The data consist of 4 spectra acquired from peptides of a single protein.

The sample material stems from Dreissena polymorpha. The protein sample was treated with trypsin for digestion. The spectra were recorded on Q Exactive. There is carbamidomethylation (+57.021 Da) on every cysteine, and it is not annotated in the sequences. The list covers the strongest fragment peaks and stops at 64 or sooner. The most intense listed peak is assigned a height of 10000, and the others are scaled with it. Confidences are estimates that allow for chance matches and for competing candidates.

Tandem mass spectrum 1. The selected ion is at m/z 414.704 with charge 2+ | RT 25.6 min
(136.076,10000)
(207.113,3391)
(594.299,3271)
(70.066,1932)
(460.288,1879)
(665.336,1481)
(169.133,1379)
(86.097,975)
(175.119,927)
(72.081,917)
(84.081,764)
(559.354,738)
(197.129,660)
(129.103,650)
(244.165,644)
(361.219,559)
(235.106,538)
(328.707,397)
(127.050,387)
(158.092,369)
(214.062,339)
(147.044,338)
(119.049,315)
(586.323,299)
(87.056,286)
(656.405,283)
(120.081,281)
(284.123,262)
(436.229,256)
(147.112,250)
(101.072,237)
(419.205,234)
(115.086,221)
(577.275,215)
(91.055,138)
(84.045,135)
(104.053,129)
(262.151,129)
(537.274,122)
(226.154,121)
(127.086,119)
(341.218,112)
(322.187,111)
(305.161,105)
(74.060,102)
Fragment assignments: 175.119 is y1, 322.187 is y2, 436.229 is y3, 537.274 is y4, 594.299 is y5, 665.336 is y6, 235.106 is b2, 158.092 is y1-NH3, 305.161 is y2-NH3, 419.205 is y3-NH3, 577.275 is y5-NH3, 207.113 is a2, 74.060 is immonium T, 87.056 is immonium N, 120.081 is immonium F, 136.076 is immonium Y
Possible identities: {"YAGTNFR": "99%"}
Likely interfering peptide: GDPVVVSR, 2+, precursor 414.73. Ions: 262.151 is y2, 361.219 is y3, 460.288 is y4, 559.354 is y5, 656.405 is y6

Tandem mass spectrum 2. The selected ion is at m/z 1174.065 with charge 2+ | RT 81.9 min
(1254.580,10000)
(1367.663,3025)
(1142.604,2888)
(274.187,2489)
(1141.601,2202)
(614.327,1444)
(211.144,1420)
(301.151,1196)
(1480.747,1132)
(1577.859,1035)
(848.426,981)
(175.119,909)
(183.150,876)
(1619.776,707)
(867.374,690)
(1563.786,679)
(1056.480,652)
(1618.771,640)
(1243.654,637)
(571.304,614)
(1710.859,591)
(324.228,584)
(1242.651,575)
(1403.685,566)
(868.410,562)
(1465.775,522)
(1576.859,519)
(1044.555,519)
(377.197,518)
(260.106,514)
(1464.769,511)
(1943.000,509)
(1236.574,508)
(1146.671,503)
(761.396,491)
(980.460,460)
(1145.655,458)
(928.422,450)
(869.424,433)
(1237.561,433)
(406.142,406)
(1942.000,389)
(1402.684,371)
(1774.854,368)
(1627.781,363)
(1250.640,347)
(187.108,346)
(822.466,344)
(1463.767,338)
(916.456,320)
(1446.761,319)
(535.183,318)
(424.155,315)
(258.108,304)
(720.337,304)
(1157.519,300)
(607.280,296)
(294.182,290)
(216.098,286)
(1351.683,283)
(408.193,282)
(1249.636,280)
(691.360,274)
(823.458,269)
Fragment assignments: 175.119 is y1, 377.197 is y3, 928.422 is y8, 1056.480 is y10, 1157.519 is y11, 1254.580 is y12, 1367.663 is y13, 1480.747 is y14, 1627.781 is y15, 1774.854 is y16, 720.337 is b6, 867.374 is b7, 980.460 is b8, 1236.574 is y12-H2O, 1237.561 is y12-NH3, 1563.786 is y15-CH4SO, 1710.859 is y16-CH4SO, 916.456 is b8-CH4SO, 1402.684 is b13-NH3, 216.098 is internal GAS, 324.228 is internal ILP, 406.142 is internal EFM(ox)-H2O, 408.193 is internal FM(ox)I, 424.155 is internal EFM(ox), 1403.685 is b13-NH3+i
Possible identities: {"LAMQEFM(ox)ILPTGASSFTEAMR": "99%"}
Likely interfering peptide: SVNMPIIGGHSGVTIIPLISQCTPPVSFPQDVR, 3+, precursor 1172.95. Ions: 187.108 is b2, 274.187 is y2, 301.151 is b3, 614.327 is y5, 761.396 is y6, 848.426 is y7, 1044.555 is y9, 1141.601 is y10, 1242.651 is y11, 1249.636 is b13, 1463.767 is b15, 1576.859 is b16

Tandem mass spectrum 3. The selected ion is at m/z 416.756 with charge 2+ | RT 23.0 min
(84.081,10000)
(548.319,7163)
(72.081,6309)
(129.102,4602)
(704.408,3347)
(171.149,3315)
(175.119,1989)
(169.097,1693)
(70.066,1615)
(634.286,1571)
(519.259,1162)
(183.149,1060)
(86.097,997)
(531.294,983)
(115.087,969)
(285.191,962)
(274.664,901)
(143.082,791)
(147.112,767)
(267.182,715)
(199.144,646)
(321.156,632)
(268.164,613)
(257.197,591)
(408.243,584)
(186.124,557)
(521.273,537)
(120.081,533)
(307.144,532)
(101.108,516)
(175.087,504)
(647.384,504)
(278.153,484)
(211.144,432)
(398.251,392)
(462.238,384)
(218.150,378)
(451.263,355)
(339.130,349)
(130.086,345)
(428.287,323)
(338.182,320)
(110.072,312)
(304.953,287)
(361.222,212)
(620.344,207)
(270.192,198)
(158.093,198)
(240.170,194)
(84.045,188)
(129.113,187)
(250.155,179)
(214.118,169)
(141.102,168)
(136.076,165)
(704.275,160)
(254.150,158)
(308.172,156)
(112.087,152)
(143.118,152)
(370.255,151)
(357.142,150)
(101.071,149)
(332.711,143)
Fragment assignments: 175.119 is y1, 338.182 is y2, 451.263 is y3, 548.319 is y4, 274.664 is y4^2, 647.384 is y5, 704.408 is y6, 186.124 is b2, 285.191 is b3, 158.093 is y1-NH3, 321.156 is y2-NH3, 531.294 is y4-NH3, 169.097 is b2-NH3, 267.182 is b3-H2O, 268.164 is b3-NH3, 101.108 is a1, 257.197 is a3, 408.243 is prec-NH3^2, 183.149 is internal PL-CO, 211.144 is internal PL, 254.150 is internal GVP, 70.066 is immonium P, 72.081 is immonium V, 84.081 is immonium K-NH3, 86.097 is immonium L/I, 112.087 is immonium R-NH3, 129.113 is immonium R, 136.076 is immonium Y
Possible identities: {"KGVPLYR": "99%"}

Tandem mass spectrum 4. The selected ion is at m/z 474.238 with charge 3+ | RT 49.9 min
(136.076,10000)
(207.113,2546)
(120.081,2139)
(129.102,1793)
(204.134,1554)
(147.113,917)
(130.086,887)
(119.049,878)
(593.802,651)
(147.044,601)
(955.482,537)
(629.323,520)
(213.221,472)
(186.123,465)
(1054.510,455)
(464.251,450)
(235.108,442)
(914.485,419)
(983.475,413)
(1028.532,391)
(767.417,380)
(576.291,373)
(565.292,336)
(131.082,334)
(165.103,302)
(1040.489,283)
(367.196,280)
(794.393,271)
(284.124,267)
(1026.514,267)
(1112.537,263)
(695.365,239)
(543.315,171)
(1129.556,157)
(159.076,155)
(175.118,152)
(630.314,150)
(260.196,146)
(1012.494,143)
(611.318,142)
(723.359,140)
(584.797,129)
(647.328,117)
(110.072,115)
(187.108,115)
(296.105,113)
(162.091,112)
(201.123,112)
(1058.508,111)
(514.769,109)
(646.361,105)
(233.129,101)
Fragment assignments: 147.113 is y1, 204.134 is y2, 367.196 is y3, 464.251 is y4, 611.318 is y5, 767.417 is y6, 914.485 is y7, 1028.532 is y8, 514.769 is y8^2, 565.292 is y9^2, 593.802 is y10^2, 629.323 is y11^2, 235.108 is b2, 1054.510 is b9, 129.102 is y1-H2O, 130.086 is y1-NH3, 186.123 is y2-H2O, 187.108 is y2-NH3, 584.797 is y10-H2O^2, 207.113 is a2, 1026.514 is a9, 131.082 is internal GT-CO, 159.076 is internal GT, 120.081 is immonium F, 136.076 is immonium Y
Possible identities: {"YAGTNFRFPYGK": "99%"}

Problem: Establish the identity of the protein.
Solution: Enolase (DPMN_159151, A0A9D4IQG2).

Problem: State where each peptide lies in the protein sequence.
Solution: KGVPLYR (126-132), LAMQEFMILPTGASSFTEAMR (163-183), YAGTNFR (424-430), YAGTNFRFPYGK (424-435).

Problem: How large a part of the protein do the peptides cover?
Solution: A total of 40 of 436 residues (9%).